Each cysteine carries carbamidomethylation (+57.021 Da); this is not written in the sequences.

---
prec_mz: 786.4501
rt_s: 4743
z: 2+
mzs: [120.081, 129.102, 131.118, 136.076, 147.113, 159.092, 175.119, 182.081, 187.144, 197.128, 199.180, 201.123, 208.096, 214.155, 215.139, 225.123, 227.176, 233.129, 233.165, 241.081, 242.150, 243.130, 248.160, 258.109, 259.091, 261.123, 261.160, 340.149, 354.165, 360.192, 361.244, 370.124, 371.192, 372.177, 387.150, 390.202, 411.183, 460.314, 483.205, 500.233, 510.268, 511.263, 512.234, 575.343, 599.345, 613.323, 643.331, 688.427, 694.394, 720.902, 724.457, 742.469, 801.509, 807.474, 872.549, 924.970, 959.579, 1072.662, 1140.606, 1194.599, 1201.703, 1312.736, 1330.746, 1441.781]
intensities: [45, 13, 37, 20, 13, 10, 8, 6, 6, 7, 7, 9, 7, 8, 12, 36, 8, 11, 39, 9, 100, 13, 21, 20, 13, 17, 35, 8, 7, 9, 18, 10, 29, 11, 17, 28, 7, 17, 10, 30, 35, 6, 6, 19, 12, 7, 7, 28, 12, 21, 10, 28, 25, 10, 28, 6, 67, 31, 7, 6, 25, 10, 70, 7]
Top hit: IQEELSAIIDVITK, probability 99%
PTMs: none | Theoretical neutral mass: 1570.8818 Da | Precursor mass error: +2.5 ppm | Matched intensity: 63% | Backbone bonds with an ion: 12 of 13 | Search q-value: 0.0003 | Protein match: N-acetylneuraminate lyase (PSYICH_LOCUS182, A0A9P0CFJ9) | Residues: 241-254 | Taxon: Psylliodes chrysocephalus | Order not shown by the fragments: I1-Q2
Peak annotations:
ion	m/z
y(1)-H2O	129.102
y(1)	147.113
internal IT-CO	187.144
internal IT-H2O	197.128
internal II-CO	199.180
internal LS	201.123
a(2)	214.155
internal IT	215.139
b(2)-NH3	225.123
internal II	227.176
internal EE-H2O	241.081
b(2)	242.150
y(2)	248.160
internal QE	258.109
internal EE	259.091
b(3)-NH3	354.165
y(3)	361.244
b(3)	371.192
internal EEL	372.177
internal QEE	387.150
y(4)	460.314
b(4)-NH3	483.205
b(4)	500.233
y(5)	575.343
b(5)	613.323
y(6)	688.427
y(13)-H2O(2+)	720.902
y(7)	801.509
y(8)	872.549
y(9)	959.579
y(10)	1072.662
y(11)	1201.703
y(12)-H2O	1312.736
y(12)	1330.746
y(13)-NH3	1441.781
Looks chimeric with: FLELPYVADGLSM(ox)VIALPHEK [z=3] - b(2) 261.160, b(3) 390.202, y(4) 510.268, y(7) 807.474, y(10) 1140.606

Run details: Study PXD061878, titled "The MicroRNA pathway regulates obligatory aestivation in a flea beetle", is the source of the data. The specimen is from Psylliodes chrysocephalus. The sample: material: whole body, adult females (pool of 4). Digest: trypsin. Fragmentation: HCD; instrument: Q Exactive.